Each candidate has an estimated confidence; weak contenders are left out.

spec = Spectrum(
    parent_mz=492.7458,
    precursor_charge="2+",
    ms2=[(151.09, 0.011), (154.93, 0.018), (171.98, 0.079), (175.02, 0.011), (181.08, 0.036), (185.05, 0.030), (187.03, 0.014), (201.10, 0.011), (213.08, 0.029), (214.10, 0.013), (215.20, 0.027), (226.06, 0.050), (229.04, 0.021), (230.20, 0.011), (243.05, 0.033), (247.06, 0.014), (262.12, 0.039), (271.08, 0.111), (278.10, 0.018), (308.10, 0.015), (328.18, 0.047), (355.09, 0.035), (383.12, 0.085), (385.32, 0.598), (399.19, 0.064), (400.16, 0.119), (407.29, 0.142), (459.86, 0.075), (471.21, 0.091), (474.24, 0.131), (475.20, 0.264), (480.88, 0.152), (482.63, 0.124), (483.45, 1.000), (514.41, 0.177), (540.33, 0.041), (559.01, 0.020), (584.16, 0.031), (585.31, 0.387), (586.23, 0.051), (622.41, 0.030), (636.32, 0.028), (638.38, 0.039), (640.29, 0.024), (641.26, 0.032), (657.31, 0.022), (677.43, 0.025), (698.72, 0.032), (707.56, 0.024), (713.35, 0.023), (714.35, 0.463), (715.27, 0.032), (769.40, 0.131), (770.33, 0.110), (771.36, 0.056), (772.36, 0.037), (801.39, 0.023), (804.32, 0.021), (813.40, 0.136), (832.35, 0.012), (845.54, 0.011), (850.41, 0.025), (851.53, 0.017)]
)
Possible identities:
  GNVEADAFR(+6), probability 99%
PTMs: a heavy SILAC label on R9 | Molecular formula: C35[13C]6H63N13O15 | Theoretical neutral mass: 983.4768 Da | Mass error: +0.3 ppm | Backbone bonds with an ion: 7 of 8 | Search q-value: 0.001 | Order not shown by the fragments: G1-N2
Ion assignments: 171.98 = b2 | 181.08 = y1 | 243.05 = a3 | 271.08 = b3 | 328.18 = y2 | 383.12 = b4-NH3 | 399.19 = y3 | 400.16 = b4 | 407.29 = y7²⁺ | 471.21 = b5 | 483.45 = precursor-H2O²⁺ | 514.41 = y4 | 585.31 = y5 | 586.23 = b6 | 640.29 = b7-NH3 | 657.31 = b7 | 714.35 = y6 | 715.27 = y6 isotope | 804.32 = b8 | 813.40 = y7

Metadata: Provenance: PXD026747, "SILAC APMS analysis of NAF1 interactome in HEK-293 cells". This sample is of Homo sapiens origin. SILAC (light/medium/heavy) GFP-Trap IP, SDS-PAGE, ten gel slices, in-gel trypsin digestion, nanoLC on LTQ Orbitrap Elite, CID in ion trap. Sample details: strain: Flp-In T-REx 293; material: cells; time: 3 h induction. Proteins were proteolysed with trypsin. The measurements were made on LTQ Orbitrap Elite. Fragment tolerance: 0.5 m/z.